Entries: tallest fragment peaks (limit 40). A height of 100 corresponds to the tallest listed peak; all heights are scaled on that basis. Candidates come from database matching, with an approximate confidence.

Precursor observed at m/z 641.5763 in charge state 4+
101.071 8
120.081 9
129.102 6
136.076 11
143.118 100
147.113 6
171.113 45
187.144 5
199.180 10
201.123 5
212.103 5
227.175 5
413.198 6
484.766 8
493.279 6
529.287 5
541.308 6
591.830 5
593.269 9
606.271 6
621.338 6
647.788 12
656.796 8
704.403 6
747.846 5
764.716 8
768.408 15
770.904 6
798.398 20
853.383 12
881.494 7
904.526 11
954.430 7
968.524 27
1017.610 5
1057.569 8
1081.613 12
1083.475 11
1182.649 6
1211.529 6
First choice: AVTGYRDPYTEQTISLFQAM(+15.99)KK
Est. probability: 0.99
Elemental formula: C114H179N29O36S
Monoisotopic mass: 2562.2788 Da
Precursor mass error: -1.1 ppm
Intensity explained: 72%
Backbone bonds with an ion: 11 of 21
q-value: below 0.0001
Organism: Mus musculus
Precursor neutral mass: 2562.276 Da
Order not shown by the fragments: A1-V2, G4-Y9, T10-Q12, A19-K21
What each peak is:
147.113	y1
493.279	y4
621.338	y5
768.408	y6
881.494	y7
968.524	y8
484.766	y8^2
1081.613	y9
541.308	y9^2
1182.649	y10
591.830	y10^2
770.904	y13^2
764.716	y19^3
171.113	b2
798.398	b14^2
129.102	y1-H2O
904.526	y8-CH4SO
1017.610	y9-CH4SO
143.118	a2
201.123	int. VT
101.071	immonium Q
120.081	immonium F
136.076	immonium Y

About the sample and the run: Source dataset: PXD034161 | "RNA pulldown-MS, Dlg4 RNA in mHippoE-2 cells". Sample: Mus musculus. Conditions of this sample: strain: mHippoE-2; material: hippocampal cell line lysate; extract: RNA pulldown, streptavidin-agarose, biotin elution. The digestion used trypsin. Run on Q Exactive HF.